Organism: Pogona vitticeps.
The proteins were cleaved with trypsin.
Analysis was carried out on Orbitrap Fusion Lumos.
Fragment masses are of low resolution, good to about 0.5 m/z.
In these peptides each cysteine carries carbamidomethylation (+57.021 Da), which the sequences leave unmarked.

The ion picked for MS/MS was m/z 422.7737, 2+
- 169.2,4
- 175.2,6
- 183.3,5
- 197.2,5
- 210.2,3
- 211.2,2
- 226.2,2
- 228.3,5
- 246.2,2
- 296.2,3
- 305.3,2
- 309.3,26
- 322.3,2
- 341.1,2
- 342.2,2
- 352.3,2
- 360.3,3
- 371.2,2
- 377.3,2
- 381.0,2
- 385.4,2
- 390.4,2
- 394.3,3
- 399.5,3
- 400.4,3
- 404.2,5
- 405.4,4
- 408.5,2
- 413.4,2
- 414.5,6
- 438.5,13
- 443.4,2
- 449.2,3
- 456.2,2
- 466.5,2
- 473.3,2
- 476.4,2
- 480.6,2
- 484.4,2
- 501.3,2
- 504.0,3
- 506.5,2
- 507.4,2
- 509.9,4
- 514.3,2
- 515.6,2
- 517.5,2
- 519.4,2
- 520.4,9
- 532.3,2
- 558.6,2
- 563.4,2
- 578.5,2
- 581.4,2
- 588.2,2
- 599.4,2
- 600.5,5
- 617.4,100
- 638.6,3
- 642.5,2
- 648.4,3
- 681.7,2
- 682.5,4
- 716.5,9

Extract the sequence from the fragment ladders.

Precursor m/z 422.7737, charge 2+, neutral mass 843.533 Da.

The y-ion series, read from the C-terminus, with a start of 19.018 (water plus a proton):
y1 175.2: +156.2 = R
y2 322.3: +147.1 = F
y4 520.4: +198.1 = a gap that could be P + T, or V + V
y5 617.4: +97.0 = P
y6 716.5: +99.1 = V
Gap between the last y ion and the whole peptide (MH+): 128.0 = K/Q

What the steps support is (K/Q)VP[gap 198.1]FR; they leave the rest open.

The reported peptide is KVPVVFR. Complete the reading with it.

198.1 = VV (calculated 198.137)
Calculated mass 843.533 Da; observed 843.533 Da.

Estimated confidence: very strong
Peak annotations:
175.2	y(1)
210.2	b(2)-H2O
228.3	b(2)
309.3	y(5)(2+)
322.3	y(2)
520.4	y(4)
617.4	y(5)
716.5	y(6)